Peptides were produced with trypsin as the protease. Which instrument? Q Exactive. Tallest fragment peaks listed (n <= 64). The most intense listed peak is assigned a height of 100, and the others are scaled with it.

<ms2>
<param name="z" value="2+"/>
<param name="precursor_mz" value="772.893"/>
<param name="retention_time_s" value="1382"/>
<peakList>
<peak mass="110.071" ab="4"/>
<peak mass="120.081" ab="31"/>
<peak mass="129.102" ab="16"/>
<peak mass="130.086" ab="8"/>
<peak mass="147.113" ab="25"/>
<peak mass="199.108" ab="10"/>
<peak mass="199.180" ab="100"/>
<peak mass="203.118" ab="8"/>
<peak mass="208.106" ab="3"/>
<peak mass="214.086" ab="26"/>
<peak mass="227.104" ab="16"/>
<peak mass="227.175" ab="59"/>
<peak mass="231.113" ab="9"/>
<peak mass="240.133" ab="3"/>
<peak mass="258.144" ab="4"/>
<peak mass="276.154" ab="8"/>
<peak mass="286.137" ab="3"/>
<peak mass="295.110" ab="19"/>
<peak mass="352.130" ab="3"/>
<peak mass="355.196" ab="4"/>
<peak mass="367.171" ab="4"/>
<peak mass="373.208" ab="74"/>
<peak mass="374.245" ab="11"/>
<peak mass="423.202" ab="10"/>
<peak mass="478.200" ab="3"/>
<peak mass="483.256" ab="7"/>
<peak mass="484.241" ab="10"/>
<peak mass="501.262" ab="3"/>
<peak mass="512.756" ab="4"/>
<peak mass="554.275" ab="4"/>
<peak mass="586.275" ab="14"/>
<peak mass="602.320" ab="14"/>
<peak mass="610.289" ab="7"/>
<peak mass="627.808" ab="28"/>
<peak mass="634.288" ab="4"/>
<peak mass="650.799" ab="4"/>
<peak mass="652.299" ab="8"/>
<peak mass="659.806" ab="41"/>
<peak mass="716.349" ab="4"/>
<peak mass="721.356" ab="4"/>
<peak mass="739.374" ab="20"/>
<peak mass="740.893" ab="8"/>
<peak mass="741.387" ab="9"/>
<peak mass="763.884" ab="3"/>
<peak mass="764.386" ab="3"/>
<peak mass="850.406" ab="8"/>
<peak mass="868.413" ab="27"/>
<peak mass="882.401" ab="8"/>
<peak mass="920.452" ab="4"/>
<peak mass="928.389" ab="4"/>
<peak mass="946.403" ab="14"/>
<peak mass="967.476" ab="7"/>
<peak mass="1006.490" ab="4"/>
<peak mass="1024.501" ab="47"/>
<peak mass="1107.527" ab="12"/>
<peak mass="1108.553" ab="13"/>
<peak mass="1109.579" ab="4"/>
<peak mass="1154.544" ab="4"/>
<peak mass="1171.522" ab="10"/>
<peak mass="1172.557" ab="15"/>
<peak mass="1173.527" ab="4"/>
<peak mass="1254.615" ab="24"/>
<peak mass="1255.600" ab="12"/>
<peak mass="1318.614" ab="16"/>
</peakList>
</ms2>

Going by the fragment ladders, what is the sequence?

Given a precursor m/z of 772.893 and a charge of 2+, the neutral mass equals 1543.771 Da.

We read the y series from the C-terminus, starting from water plus a proton (19.018):
y1 147.113: +128.095 = K
y2 276.154: +129.041 = E
y3 373.208: +97.054 = P
y4 501.262: +128.054 = Q
y5 602.320: +101.058 = T
y6 739.374: +137.054 = H
y7 868.413: +129.039 = E
y8 967.476: +99.063 = V
y9 1024.501: +57.025 = G
y10 1171.522: +147.021 = M(+15.99)
What remains between the final y ion and the whole peptide (MH+)? 373.26 = a gap, left open

b ions: N-terminus first, starting mass one proton (1.007):
b2 227.175: +226.168 = maybe L/I + L/I
b3 374.245: +147.070 = F

Reading, N- to C-terminus: [gap 226.168]FM(ox)GVEHTQPEK (unresolved stretches are given as masses).

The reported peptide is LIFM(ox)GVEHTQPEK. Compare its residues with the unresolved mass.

226.168 Da is LI, whose residues add up to 226.168.
Peptide mass: 1543.770 Da (calculated).

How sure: firm, 99%
Peak identities:
110.07  Imm-H
120.08  Imm-F
129.10  y1-H2O+
130.09  y1-NH3+
147.11  y1+
199.11  int(PE-CO)
199.18  a2+
227.10  int(PE)
227.18  b2+
258.14  y2-H2O+
276.15  y2+
286.14  int(GVE)
295.11  int(FM(ox))
352.13  int(FM(ox)G)
355.20  y3-H2O+
367.17  int(HTQ)
373.21  y3+
374.25  b3+
483.26  y4-H2O+
484.24  y8++
501.26  y4+
512.76  y9++
554.28  y10-CH4SO++
586.28  y10++
602.32  y5+
627.81  y11-CH4SO++
650.80  y11-H2O++
659.81  y11++
716.35  y12++
721.36  y6-H2O+
739.37  y6+
740.89  parent-CH4SO++
763.88  parent-H2O++
764.39  parent-NH3++
850.41  y7-H2O+
868.41  y7+
967.48  y8+
1006.49  y9-H2O+
1024.50  y9+
1154.54  b10-H2O+
1171.52  y10+
1172.56  b10+
1254.62  y11-CH4SO+
1318.61  y11+